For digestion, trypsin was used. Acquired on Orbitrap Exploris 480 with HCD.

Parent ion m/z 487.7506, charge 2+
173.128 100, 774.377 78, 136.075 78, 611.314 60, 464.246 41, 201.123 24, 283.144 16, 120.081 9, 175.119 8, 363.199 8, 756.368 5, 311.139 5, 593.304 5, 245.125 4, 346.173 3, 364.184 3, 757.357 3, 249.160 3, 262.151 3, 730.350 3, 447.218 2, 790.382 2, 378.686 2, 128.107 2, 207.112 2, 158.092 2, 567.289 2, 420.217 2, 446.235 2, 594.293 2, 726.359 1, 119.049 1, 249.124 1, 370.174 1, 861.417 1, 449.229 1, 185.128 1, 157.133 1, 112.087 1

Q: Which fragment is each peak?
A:
* 175.119 = y1
* 262.151 = y2
* 363.199 = y3
* 464.246 = y4
* 611.314 = y5
* 774.377 = y6
* 201.123 = b2
* 364.184 = b3
* 158.092 = y1-NH3
* 245.125 = y2-NH3
* 446.235 = y4-H2O
* 447.218 = y4-NH3
* 593.304 = y5-H2O
* 756.368 = y6-H2O
* 757.357 = y6-NH3
* 378.686 = y6-H2O^2
* 346.173 = b3-H2O
* 594.293 = b5-H2O
* 173.128 = a2
* 249.124 = internal FT
* 283.144 = internal YF-CO
* 311.139 = internal YF
* 112.087 = Imm-R-NH3
* 120.081 = Imm-F
* 136.075 = Imm-Y

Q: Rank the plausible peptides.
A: SLYFTTSR
Assignment confidence: 99%

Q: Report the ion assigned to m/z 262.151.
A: The annotation at m/z 262.151 is y2, which stands for the last 2 residues (SR), charge 1+.